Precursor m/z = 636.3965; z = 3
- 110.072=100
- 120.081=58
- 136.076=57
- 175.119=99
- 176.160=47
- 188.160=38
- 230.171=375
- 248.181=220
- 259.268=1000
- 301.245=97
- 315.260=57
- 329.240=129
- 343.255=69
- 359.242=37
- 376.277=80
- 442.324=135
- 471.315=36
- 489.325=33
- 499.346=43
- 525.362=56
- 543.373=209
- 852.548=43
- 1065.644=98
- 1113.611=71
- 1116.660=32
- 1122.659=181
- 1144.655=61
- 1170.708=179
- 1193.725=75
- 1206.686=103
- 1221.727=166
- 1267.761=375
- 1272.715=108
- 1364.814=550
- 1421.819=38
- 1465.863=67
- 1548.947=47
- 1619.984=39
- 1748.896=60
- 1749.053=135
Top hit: [TMT6plex]-VLTPPPVK[TMT6plex]EEALR (near certain, 99%)
Mods: a TMT 6/10/11-plex tag on the N-terminus and a TMT 6/10/11-plex tag on K8
Calculated mass: 1906.1657 Da
Protein: Methionyl-tRNA formyltransferase (fmt, P94463)
Organism: Bacillus subtilis
Order taken from the database: P6-E10
Explained peaks:
m/z 175.119: y1
m/z 230.171: intact tag
m/z 301.245: a1
m/z 329.240: b1
m/z 359.242: y3
m/z 442.324: b2
m/z 525.362: b3-H2O
m/z 543.373: b3
m/z 1170.708: y8
m/z 1267.761: y9
m/z 1364.814: y10
m/z 1465.863: y11
m/z 1548.947: b10
m/z 1619.984: b11

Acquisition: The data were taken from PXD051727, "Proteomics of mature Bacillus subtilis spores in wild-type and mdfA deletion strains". Taxonomy: Bacillus subtilis PY79. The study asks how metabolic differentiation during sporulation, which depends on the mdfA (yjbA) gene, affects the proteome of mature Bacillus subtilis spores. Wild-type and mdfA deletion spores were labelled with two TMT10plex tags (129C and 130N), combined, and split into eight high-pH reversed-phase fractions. Digestion enzyme: trypsin. Mass spectrometer used: Orbitrap Fusion.